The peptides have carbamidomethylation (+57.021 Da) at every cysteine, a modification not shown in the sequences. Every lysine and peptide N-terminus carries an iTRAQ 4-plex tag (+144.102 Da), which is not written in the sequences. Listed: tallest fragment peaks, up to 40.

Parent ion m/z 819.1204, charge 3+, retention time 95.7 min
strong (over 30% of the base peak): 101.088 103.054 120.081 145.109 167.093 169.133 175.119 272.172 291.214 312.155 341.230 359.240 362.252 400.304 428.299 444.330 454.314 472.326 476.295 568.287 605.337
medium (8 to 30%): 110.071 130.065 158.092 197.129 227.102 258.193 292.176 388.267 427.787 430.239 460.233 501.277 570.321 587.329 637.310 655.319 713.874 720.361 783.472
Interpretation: ITLPVDFVTADKFDENAK, almost certain
Modified residues: only the fixed ones
Error: +0.9 ppm
Explained intensity: 59%
Bonds covered: 11 of 17
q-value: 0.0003
Protein match: Phosphoglycerate kinase 1 (PGK1, P00558)
Residues: 280-297
Species: Homo sapiens
Precursor neutral mass: 2454.339 Da
Order not shown by the fragments: P4-D6, F7-V8, T9-D11, K12-F13
What each peak is: F immonium 120.081; tag ion 145.109; internal PV-CO 169.133; internal PV 197.129; b1 258.193; y1 291.214; internal PVD 312.155; b2-H2O 341.230; b2 359.240; y2 362.252; a3 444.330; b3-H2O 454.314; b3 472.326; y3 476.295; y7 2+ 570.321; y4-H2O 587.329; y4 605.337; y10 2+ 713.874; y5 720.361; b6 783.472

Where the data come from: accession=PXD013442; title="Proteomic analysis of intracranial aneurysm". The sample originates from Homo sapiens. Sample details: material: brain vessel tissue; groups in itraq mix: control and three intracranial aneurysm subgroups (pooled). For digestion, trypsin was used. Acquisition: HCD on LTQ Orbitrap.